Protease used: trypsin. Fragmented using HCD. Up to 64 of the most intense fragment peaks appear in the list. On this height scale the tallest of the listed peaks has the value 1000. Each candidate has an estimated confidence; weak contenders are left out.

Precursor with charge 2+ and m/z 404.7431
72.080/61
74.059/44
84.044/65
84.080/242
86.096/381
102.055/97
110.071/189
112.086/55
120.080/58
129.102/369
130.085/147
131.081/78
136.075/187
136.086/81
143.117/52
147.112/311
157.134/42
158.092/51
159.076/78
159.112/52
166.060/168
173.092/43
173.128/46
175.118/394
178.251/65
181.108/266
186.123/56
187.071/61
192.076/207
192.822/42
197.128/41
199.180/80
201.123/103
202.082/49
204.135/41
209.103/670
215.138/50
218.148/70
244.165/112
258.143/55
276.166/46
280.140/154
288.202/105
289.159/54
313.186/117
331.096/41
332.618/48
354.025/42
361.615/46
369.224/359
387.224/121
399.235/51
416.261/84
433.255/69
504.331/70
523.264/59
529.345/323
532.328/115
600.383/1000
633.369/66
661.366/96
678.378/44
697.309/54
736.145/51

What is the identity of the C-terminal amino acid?
The residue is arginine (R).

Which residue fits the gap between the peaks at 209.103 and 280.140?
The observed gap, 71.037, agrees with the residue mass of alanine (A), 71.037.

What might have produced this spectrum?
1. AHAIQIR (prob. 0.99)

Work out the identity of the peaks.
84.044 (imm(Q-NH3)) | 86.096 (imm(L/I)) | 110.071 (imm(H)) | 112.086 (imm(R-NH3)) | 158.092 (y1-NH3) | 175.118 (y1) | 181.108 (a2) | 209.103 (b2) | 280.140 (b3) | 288.202 (y2) | 313.186 (int. AIQ) | 369.224 (y6++) | 399.235 (y3-NH3) | 416.261 (y3) | 529.345 (y4) | 600.383 (y5)

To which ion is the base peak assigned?
m/z 600.383 is assigned as y5, that is, the last 5 residues (AIQIR), charge 1+.